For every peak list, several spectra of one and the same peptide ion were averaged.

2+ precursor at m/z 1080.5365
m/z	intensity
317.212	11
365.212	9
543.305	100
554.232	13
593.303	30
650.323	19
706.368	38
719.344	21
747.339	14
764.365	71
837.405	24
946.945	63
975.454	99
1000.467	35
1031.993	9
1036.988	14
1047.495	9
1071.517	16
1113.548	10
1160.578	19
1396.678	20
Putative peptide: PIGPPMGNPWIYMYPEGLK (0.99)
Modified residues: none; Calculated monoisotopic mass: 2159.0584 Da; Matched intensity: 93%; Cleavages seen: 13 of 18; Source protein: 4-hydroxy-7-methoxy-3-oxo-3,4-dihydro-2H-1,4-benzoxazin-2-yl glucoside beta-D-glucosidase 1, chloroplastic (GLU1, P49235); Species: Zea mays
Peak labels:
y3+	317.212
b4+	365.212
y5+	543.305
b6+	593.303
b7+	650.323
y6+	706.368
b8-NH3+	747.339
b8+	764.365
y7+	837.405
y16++	946.945
y17++	975.454
y8+	1000.467
y18++	1031.993
b10+	1047.495
p-H2O++	1071.517
y9+	1113.548
b11+	1160.578
y11+	1396.678

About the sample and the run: The sample was obtained from Zea mays. Precursors were fragmented using CID.